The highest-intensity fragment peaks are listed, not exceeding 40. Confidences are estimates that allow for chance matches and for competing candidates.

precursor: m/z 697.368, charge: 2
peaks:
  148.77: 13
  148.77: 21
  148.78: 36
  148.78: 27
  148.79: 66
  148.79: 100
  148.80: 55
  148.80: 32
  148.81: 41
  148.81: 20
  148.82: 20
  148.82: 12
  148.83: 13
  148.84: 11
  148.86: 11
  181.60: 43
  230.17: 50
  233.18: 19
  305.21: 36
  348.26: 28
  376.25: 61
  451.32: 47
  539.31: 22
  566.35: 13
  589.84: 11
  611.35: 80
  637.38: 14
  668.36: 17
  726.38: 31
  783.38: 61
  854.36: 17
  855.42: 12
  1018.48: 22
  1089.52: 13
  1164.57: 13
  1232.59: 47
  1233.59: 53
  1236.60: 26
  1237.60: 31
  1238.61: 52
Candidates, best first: {"[TMTpro]-AYEDGCK[TMTpro]": "firm, 99%"}
Explained intensity: 32%; From protein: Stress-induced-phosphoprotein 1 (Stip1, Q60864); Protein positions: 57-63; Taxon: Mus musculus; Order not shown by the fragments: G5-C6
Peak annotations:
- y1, 451.32
- y3, 611.35
- y4, 726.38
- y5, 855.42
- y6, 1018.48
- b1, 376.25
- b2, 539.31
- b3, 668.36
- b4, 783.38
- a1, 348.26
- whole tag, 305.21

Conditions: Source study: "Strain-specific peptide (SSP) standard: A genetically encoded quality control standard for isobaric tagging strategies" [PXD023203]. Derived from Mus musculus. Sample details: material: liver; mixed channels: liver from 8 mouse strains (129S1/SvImJ, A/J, C57BL/6J, CAST/EiJ, NOD/ShiLtJ, NZO/HlLtJ, PWK/PhJ, WSB/EiJ). The protease used was trypsin. The spectra come from Orbitrap Eclipse, and fragmentation was by HCD.